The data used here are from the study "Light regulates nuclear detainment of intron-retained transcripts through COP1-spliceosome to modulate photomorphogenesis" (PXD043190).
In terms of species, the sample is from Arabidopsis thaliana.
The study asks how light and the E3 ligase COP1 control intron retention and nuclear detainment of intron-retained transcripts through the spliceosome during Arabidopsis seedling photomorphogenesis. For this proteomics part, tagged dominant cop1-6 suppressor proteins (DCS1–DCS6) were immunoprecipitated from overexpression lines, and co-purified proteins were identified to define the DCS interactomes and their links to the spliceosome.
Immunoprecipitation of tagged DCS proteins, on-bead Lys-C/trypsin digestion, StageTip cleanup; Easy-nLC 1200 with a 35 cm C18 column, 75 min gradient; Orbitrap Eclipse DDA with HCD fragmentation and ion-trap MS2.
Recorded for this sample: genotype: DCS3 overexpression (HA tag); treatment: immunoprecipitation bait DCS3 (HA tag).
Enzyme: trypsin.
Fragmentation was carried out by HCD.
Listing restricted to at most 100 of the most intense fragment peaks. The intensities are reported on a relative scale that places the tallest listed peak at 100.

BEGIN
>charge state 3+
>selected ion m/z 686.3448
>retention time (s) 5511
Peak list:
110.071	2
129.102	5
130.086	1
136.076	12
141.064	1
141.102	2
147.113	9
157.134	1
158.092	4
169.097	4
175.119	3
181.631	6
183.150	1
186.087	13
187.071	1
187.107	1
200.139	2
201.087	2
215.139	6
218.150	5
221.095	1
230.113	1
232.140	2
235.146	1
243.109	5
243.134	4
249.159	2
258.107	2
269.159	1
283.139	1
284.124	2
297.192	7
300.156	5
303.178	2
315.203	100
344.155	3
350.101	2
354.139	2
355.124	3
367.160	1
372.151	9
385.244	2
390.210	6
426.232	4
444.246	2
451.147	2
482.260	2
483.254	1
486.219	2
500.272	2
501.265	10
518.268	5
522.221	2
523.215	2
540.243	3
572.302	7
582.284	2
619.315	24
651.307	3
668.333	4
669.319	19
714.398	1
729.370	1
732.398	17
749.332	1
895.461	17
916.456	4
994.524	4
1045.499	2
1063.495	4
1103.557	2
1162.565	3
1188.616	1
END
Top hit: LEGLSLTSDM(ox)VYITQSAGR
Confidence in the match: 50%
Other possibilities: IEGLSLTSDM(ox)VYITQSAGR, probability 50%
Precursor neutral mass: 2056.013 Da
Ion assignments (top candidate):
136.076 immonium Y
158.092 y1-NH3
175.119 y1
215.139 a2
232.140 y2
243.134 b2
300.156 b3
303.178 y3
344.155 int. QSAG
350.101 int. SDM(ox)
390.210 y4
451.147 int. TSDM(ox)
482.260 b5-H2O
500.272 b5
518.268 y5
619.315 y6
714.398 b7
732.398 y7
895.461 y8
916.456 b9
994.524 y9
1063.495 b10
1162.565 b11